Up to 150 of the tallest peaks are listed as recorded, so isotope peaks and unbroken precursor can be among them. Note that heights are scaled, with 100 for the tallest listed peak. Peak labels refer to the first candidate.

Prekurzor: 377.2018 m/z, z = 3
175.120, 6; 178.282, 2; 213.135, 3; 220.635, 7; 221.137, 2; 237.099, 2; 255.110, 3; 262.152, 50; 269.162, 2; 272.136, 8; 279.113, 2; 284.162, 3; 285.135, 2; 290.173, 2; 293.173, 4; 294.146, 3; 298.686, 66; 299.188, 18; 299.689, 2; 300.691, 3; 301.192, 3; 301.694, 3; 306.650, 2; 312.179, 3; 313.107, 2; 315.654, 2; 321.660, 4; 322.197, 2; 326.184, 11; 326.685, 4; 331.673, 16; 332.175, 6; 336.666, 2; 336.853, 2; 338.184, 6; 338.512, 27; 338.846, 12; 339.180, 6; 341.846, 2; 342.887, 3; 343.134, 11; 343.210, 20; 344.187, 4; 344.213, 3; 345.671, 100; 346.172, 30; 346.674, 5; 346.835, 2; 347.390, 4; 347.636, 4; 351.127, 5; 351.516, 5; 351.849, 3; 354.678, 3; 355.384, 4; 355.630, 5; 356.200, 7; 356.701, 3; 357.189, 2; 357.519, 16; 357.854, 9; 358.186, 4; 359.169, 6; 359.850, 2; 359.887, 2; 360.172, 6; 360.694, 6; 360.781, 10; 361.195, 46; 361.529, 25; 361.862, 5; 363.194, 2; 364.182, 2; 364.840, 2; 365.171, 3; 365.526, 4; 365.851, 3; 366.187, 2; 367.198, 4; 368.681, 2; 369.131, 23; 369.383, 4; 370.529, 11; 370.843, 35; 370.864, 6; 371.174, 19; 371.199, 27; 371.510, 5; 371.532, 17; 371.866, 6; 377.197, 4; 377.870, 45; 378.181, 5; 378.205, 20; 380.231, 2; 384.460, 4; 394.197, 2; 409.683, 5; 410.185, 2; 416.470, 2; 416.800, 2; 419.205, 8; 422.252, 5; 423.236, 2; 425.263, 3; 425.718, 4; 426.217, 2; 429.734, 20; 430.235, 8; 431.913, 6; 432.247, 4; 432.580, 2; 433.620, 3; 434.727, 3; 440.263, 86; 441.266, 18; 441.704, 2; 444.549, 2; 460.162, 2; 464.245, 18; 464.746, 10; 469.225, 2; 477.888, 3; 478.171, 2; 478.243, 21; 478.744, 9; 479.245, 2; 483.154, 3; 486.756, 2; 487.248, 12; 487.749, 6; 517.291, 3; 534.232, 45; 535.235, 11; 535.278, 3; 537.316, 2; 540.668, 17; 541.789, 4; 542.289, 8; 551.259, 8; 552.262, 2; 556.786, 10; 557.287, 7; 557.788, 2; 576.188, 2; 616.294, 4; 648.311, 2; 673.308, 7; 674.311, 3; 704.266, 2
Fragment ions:
y1: 175.12
y3: 343.21
y4: 440.26
y4^2+: 220.64
y5^2+: 298.69
y6^2+: 356.20
y7^2+: 429.73
b2: 272.14
b3: 419.21
b4: 534.23
b5^2+: 345.67
b6^2+: 394.20
b8^2+: 478.24
y3-NH3: 326.18
y4-H2O: 422.25
y4-NH3: 423.24
y5-NH3^2+: 290.17
b2-NH3: 255.11
b5-NH3: 673.31
b5-H2O^2+: 336.67
p-H2O^3+: 371.20
y4^2+ isotope: 221.14
y5^2+ isotope: 299.19
y5^2+ 2nd isotope: 299.69
y3 isotope: 344.21
b5^2+ isotope: 346.17
b5^2+ 2nd isotope: 346.67
y6^2+ isotope: 356.70
p-H2O^3+ isotope: 371.53
p-H2O^3+ 2nd isotope: 371.87
y7^2+ isotope: 430.24
y4 isotope: 441.27
b8^2+ isotope: 478.74
b8^2+ 2nd isotope: 479.25
b4 isotope: 535.24
b5-NH3 isotope: 674.31
Peptide call: (fo)-SRFDRPPAR (prob. 65%); S(fo)RFDRPPAR (prob. 15%); another sequence or form (prob. 20%)
Source protein: Serine/arginine-rich splicing factor 7 (Srsf7, Q8BL97) | Protein's organism: Mus musculus | Measured neutral mass: 1128.584 Da

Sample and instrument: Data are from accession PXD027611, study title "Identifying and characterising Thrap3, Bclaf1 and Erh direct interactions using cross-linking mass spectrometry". Sample: Mus musculus. Conditions of this sample: strain: mouse embryonic stem cells; material: nuclear extract; treatment: DSSO cross-linking; extract: anti-ARID1A immunoprecipitation, high-pH reversed-phase fractionated. Enzyme used for proteolysis: trypsin. MS/MS on Orbitrap Fusion Lumos, fragmentation by CID.